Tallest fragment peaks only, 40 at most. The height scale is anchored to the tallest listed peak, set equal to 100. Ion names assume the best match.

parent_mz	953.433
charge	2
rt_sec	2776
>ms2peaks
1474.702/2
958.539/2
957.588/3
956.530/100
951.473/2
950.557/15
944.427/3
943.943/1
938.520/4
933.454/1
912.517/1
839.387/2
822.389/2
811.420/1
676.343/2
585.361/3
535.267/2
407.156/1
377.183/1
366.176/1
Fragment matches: y6 = 811.420 | y13++ = 839.387 | b3 +DIH = 366.176 | precursor-H2O++ = 944.427
Leading candidate: DIHDENEEISYTWVR [60%]

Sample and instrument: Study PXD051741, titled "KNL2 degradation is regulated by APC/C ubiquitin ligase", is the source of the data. Sample source (organism): Arabidopsis thaliana. Recorded for this sample: extract: IgG bead affinity purification, in-gel tryptic digest. Peptides were generated by digestion with trypsin. For these measurements the instrument was maXis.